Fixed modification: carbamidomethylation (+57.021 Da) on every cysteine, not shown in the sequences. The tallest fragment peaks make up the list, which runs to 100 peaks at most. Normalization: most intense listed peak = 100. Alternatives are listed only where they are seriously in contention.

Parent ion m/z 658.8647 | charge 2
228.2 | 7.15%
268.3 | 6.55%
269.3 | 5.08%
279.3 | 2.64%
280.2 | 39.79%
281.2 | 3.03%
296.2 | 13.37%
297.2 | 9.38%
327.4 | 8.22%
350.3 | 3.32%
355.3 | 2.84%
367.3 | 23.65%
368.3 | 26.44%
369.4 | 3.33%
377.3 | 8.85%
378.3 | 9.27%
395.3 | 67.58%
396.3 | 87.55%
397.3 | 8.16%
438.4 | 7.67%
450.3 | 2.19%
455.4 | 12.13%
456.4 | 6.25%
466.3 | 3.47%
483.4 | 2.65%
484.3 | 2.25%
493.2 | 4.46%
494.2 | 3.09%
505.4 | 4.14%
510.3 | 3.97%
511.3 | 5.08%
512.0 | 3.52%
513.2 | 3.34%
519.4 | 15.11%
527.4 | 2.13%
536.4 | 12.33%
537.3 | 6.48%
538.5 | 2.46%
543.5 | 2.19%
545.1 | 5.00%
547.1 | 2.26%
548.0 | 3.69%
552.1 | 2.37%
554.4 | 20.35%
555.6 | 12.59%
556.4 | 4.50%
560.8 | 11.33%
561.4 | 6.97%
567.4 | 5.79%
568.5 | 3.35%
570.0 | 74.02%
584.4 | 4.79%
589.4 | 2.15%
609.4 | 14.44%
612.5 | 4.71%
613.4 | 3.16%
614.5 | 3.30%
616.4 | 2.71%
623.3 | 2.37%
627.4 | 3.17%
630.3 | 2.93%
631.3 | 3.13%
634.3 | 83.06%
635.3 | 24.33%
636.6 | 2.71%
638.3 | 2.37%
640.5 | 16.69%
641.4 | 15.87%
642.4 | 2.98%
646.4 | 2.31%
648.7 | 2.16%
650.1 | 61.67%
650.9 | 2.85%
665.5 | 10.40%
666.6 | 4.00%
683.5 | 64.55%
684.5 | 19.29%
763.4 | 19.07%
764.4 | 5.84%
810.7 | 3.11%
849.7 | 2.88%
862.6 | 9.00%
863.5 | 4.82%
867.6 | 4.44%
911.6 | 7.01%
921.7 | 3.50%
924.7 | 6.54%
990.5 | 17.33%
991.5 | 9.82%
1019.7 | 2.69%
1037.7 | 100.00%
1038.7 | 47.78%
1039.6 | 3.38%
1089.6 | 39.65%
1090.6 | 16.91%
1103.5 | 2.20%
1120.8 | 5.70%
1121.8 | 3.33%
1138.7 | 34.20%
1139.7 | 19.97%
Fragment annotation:
mz,ion
280.2,y2 +TC
450.3,y4 +GI
634.3,y6 +PS
763.4,y7 +E
862.6,y8 +V
990.5,y9 +K
1089.6,y10 +V
609.4,y11^2 +K
228.2,b2 +VK
327.4,b3 +V
455.4,b4 +K
554.4,b5 +V
683.5,b6 +E
867.6,b8 +PS
924.7,b9 +G
1037.7,b10 +I
1138.7,b11 +T
570.0,b11^2
616.4,y6-H2O
438.4,b4-NH3
665.5,b6-H2O
1019.7,b10-H2O
1120.8,b11-H2O
519.4,b10^2 or y5-H2O
536.4,b5-H2O or y10-H2O^2
650.1,p-H2O^2
635.3,y6 13C
684.5,b6 13C
764.4,y7 13C
863.5,y8 13C
991.5,y9 13C
1038.7,b10 13C
1090.6,y10 13C
1139.7,b11 13C
Leading candidate: VKVKVEPSGITC
Posterior probability: 0.99
Not ruled out: none found
Modifications: only the fixed ones
Theoretical neutral mass: 1315.7170 Da
Error: -1.6 ppm
Organism: Homo sapiens
Peptide ends: one end was not made by the enzyme
Residues the ladder does not order: P7-S8

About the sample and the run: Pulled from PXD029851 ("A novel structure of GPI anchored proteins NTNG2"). Sample from Homo sapiens. Sample conditions: strain: Expi293F; material: purified protein from PI-PLC-released cell supernatant; genotype: transient expression of HA-NTNG2; extract: HA affinity purification, in-gel chymotrypsin digest. Digestion enzyme: chymotrypsin. MS instrument: LTQ Orbitrap Velos. MS2 resolution: low (0.5 m/z tolerance).